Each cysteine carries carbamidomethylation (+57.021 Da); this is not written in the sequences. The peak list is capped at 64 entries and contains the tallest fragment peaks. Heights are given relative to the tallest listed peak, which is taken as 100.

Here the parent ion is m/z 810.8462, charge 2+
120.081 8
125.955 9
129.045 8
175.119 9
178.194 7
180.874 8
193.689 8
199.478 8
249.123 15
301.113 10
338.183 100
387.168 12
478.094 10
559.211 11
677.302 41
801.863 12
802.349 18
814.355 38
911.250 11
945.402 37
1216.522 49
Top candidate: EFQGDVMHSHDYR (99%)
Molecular formula: C69H97N21O23S
Precursor error: -0.5 ppm
Explained intensity: 77%
Bonds covered: 6 of 12
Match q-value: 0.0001
From protein: Flavin-containing monooxygenase (LOC113494838, A0A7E5VLR0)
Location: 171-183
Measured neutral mass: 1619.678 Da
Assignments: 175.119 y1; 338.183 y2; 677.302 y5; 814.355 y6; 945.402 y7; 1216.522 y10; 387.168 b3-H2O; 559.211 b5-H2O; 249.123 a2; 301.113 internal QGD; 120.081 F immonium

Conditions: Species listed for the study: Spodoptera frugiperda and Trichoplusia ni. Recorded for this sample: strain: High Five; material: cells; extract: tryptic peptides, high pH reversed-phase prefractionated; method: MaxQuant Andromeda peak list, HCD FTMS. Proteins were cut into peptides with trypsin. Fragment m/z values are singly charged equivalents where a charge could be assigned, and as recorded otherwise.